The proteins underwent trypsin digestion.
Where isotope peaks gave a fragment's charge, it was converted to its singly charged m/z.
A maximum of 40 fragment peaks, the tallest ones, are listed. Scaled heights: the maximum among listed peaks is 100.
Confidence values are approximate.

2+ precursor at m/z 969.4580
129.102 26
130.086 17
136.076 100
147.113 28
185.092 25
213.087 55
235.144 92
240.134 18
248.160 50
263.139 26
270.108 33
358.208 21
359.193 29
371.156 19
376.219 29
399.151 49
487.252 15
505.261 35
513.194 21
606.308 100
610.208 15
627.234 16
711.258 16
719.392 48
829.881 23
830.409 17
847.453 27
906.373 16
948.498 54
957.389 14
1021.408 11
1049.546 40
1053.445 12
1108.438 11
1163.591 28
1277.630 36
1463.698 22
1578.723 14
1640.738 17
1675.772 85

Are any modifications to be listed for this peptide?
No modifications to list.

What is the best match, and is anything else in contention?
VYPDGENNTTQITEQTK, 99%

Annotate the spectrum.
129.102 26 y1-H2O
130.086 17 y1-NH3
136.076 100 imm Y
147.113 28 y1
185.092 25 int. PD-CO
213.087 55 int. PD
235.144 92 a2
240.134 18 ?
248.160 50 y2
263.139 26 b2
270.108 33 int. PDG
358.208 21 y3-H2O
359.193 29 y3-NH3
371.156 19 ?
376.219 29 y3
399.151 49 int. PDGE
487.252 15 y4-H2O
505.261 35 y4
513.194 21 int. PDGEN
606.308 100 y5
610.208 15 ?
627.234 16 int. PDGENN
711.258 16 ?
719.392 48 y6
829.881 23 y15-NH3^2+
830.409 17 ?
847.453 27 y7
906.373 16 ?
948.498 54 y8
957.389 14 ?
1021.408 11 ?
1049.546 40 y9
1053.445 12 ?
1108.438 11 ?
1163.591 28 y10
1277.630 36 y11
1463.698 22 y13
1578.723 14 y14
1640.738 17 ?
1675.772 85 y15

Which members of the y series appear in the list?
y1, y2, y3, y4, y5, y6, y7, y8, y9, y10, y11, y13, y14 and y15.

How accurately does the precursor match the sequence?
Error in ppm: 0.0 (calculated m/z 969.4580).

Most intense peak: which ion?
The m/z 606.308 peak is y5, meaning the last 5 residues (TEQTK), charge 1+.